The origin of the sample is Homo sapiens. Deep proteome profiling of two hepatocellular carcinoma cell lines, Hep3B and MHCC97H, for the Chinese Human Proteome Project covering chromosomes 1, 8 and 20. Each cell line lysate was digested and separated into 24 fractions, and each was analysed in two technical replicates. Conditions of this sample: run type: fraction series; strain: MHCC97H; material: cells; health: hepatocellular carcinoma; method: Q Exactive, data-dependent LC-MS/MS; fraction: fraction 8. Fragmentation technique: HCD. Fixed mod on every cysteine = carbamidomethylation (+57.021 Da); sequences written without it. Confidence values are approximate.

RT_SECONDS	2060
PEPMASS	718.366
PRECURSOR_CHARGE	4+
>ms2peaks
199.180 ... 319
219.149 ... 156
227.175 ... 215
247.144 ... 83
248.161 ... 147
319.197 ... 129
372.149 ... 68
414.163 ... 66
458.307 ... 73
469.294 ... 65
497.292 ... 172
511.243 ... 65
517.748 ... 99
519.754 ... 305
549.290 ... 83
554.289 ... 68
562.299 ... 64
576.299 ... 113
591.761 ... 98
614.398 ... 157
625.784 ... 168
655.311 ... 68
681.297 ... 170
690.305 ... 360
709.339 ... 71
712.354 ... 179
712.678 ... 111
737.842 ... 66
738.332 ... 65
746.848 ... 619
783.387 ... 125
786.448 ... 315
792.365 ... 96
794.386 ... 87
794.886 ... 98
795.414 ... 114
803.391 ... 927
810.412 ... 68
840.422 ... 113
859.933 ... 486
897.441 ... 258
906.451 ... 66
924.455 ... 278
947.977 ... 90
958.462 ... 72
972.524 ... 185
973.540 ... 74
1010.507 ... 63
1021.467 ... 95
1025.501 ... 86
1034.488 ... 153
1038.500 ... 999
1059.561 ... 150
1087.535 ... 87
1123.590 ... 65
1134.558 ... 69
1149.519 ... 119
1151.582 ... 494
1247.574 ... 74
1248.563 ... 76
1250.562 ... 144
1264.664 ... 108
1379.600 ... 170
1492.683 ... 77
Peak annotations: y2 +TK (248.161); y3 +A (319.197); y5 +TE (549.290); y6 +Y (712.354); y7 +A (783.387); y9 +HN (1034.488); y9^2 (517.748); y10 +D (1149.519); y11 +T (1250.562); y11^2 (625.784); y12 +E (1379.600); y12^2 (690.305); y13 +I (1492.683); y13^2 (746.848); y14^2 +I (803.391); y15^2 +I (859.933); b2 +FV (247.144); b4 +IH (497.292); b7 +PES (810.412); b8 +N (924.455); b9 +N (1038.500); b9^2 (519.754); b10 +L (1151.582); b10^2 (576.299); b11 +I (1264.664); y12-H2O^2 (681.297); y13-H2O^2 (737.842); y13-NH3^2 (738.332); y14-H2O^2 (794.386); b8-H2O (906.451); b9-NH3 (1021.467); b9-NH3^2 (511.243); b10-NH3 (1134.558); a2 (219.149); a4 (469.294); a9 (1010.507); a10 (1123.590); int LI-CO (199.180); int LI (227.175); y14-H2O^2 M+1 (794.886)
Sequence: FVIHPESNNLIIIETDHNAYTEATK selected as M+1
ID confidence: 90%
Chemical formula: C128H197N33O42 | Matched intensity: 76% | Bond coverage: 17 of 24 | Protein match: Splicing factor 3B subunit 3 (SF3B3, Q15393) | Residues: 788-812 | Protein's organism: Homo sapiens